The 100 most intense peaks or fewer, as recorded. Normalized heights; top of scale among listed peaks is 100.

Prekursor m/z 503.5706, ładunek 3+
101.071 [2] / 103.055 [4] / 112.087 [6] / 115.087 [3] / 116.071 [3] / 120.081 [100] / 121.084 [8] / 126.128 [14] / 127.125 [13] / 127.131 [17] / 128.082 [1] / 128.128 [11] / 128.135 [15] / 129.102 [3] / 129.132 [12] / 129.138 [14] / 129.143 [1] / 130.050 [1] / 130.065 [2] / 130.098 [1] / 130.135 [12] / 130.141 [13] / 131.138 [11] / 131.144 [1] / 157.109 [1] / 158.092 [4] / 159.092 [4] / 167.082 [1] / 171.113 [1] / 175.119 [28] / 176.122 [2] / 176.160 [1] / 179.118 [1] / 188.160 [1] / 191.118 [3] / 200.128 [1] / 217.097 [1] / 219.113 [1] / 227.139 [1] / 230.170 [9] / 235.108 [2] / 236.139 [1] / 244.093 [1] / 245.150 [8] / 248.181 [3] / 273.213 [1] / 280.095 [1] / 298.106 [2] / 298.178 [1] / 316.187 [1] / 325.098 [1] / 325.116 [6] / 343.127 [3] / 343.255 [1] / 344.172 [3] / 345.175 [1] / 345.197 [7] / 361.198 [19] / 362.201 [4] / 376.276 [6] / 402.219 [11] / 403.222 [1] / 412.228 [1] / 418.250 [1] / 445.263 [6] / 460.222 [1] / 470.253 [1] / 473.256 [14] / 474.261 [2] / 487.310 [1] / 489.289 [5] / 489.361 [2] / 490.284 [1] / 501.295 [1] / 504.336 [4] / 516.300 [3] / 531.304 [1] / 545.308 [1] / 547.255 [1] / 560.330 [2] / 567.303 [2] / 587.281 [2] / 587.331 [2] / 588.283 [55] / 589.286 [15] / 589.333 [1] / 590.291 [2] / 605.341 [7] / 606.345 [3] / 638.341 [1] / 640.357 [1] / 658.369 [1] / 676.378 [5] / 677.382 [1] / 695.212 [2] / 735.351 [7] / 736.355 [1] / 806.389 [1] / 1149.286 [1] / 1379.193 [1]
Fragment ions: no assignments
Possible sequences: no peptide assigned

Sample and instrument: The sample material stems from Homo sapiens. Conditions of this sample: strain: MCF-7; material: cells; mixed conditions: estrogen; estrogen plus rapamycin. The instrument was Q Exactive.